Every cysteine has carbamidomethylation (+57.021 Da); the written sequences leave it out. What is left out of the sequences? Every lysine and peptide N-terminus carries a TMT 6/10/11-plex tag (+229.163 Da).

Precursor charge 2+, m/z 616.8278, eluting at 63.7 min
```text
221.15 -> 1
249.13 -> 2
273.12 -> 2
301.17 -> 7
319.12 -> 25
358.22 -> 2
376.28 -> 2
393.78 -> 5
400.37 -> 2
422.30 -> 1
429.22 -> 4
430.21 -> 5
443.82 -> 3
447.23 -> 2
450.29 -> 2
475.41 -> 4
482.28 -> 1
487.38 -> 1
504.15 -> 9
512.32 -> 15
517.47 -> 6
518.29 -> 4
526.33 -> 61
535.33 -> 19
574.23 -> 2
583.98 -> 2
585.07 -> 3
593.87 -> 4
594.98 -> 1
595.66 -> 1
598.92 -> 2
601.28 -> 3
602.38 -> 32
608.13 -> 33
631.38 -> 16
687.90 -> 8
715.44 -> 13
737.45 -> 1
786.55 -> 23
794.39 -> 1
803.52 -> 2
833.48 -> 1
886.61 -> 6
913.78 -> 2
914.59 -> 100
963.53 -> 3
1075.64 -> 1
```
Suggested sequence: GISDLAQHY (confidence 99%)
PTMs: only the fixed ones | Monoisotopic mass: 1231.6400 Da | Mass error: +0.9 ppm | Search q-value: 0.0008 | From protein: T-complex protein 1 subunit gamma (CCT3, P49368) | Location: 295-303 | Species: Homo sapiens | Termini: one end was not made by the enzyme | Residues the ladder does not order: G1-I2
Ions assigned: y2 (319.12), y3 (447.23), y5 (631.38), b2 (400.37), b3 (487.38), b4 (602.38), b5 (715.44), b6 (786.55), b7 (914.59), b8 2+ (526.33), y2-H2O (301.17), y3-H2O (429.22), y3-NH3 (430.21), a7 (886.61), precursor-H2O 2+ (608.13)

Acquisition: The biological source of the sample is Homo sapiens. The protein sample was treated with trypsin for digestion. Instrument: Orbitrap Fusion Lumos; fragmentation: CID. Fragment m/z values are accurate only to about 0.5.